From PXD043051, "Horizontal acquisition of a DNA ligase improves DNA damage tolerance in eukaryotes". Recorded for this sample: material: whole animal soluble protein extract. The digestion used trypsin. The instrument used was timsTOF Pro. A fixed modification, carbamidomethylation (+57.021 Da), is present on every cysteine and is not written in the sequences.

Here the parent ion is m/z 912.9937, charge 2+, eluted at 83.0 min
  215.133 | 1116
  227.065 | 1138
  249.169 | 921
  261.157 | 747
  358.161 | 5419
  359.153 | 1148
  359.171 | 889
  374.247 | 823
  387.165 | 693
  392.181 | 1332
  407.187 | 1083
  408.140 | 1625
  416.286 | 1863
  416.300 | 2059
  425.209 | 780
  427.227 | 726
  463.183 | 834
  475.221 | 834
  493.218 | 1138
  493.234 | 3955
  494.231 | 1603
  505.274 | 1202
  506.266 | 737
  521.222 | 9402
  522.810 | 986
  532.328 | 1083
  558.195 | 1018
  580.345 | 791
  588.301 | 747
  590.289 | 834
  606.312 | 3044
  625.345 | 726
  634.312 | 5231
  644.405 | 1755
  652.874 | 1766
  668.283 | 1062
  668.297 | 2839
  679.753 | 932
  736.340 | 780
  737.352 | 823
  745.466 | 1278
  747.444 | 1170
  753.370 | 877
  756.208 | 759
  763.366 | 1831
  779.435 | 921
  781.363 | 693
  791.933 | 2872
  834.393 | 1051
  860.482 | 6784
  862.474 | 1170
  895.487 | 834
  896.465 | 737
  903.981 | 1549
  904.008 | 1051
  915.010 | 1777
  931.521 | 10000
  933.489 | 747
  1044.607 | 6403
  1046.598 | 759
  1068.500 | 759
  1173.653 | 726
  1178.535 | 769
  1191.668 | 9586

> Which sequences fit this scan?
IEDYIFLADTIDKLR - 0.99

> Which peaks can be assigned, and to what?
416.300,y(3)
644.405,y(5)
745.466,y(6)
860.482,y(7)
931.521,y(8)
1044.607,y(9)
522.810,y(9)²⁺
1191.668,y(10)
652.874,y(11)²⁺
791.933,y(13)²⁺
358.161,b(3)
521.222,b(4)
634.312,b(5)
781.363,b(6)
1173.653,y(10)-H2O
763.366,b(6)-H2O
606.312,a(5)
903.981,prec-H2O²⁺
374.247,IFL internal
392.181,DYI internal
408.140,EDY internal